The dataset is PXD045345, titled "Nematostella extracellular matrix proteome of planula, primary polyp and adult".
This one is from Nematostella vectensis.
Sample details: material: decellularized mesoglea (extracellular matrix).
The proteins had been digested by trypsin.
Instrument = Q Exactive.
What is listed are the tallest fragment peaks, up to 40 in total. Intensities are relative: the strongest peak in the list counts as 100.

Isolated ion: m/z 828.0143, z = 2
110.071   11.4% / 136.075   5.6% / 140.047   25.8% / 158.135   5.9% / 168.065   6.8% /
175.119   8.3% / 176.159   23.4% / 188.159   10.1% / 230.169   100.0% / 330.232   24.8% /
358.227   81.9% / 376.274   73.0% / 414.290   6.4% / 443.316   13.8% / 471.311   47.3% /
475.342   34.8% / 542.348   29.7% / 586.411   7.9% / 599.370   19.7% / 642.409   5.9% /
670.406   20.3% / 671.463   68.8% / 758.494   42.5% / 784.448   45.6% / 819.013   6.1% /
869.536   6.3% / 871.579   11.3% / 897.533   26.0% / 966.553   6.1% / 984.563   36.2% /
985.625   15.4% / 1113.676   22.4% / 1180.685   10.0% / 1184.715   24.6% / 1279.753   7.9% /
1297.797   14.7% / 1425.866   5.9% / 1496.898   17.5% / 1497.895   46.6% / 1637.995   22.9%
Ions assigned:
| m/z | ion |
|---|---|
| 230.169 | intact tag |
| 330.232 | a1 |
| 358.227 | b1 |
| 376.274 | y1 |
| 443.316 | a2 |
| 471.311 | b2 |
| 475.342 | y2 |
| 542.348 | b3 |
| 599.370 | b4 |
| 642.409 | a5 |
| 670.406 | b5 |
| 671.463 | y4 |
| 758.494 | y5 |
| 784.448 | b6 |
| 819.013 | p-H2O²⁺ |
| 869.536 | a7 |
| 871.579 | y6 |
| 897.533 | b7 |
| 966.553 | b8-H2O |
| 984.563 | b8 |
| 985.625 | y7 |
| 1113.676 | y9 |
| 1180.685 | b10 |
| 1184.715 | y10 |
| 1279.753 | b11 |
| 1297.797 | y11 |
Peptide: [TMT6plex]-QIAGANISPVVK[TMT6plex] (99%)
Theoretical neutral mass: 1654.0183 Da; Precursor error: -2.6 ppm; Cleavages seen: 10 of 11; Protein: C2 domain-containing protein (NEMVEDRAFT_v1g50027, A7SHC4); Residues: 11-22; Order not shown by the fragments: P9-V10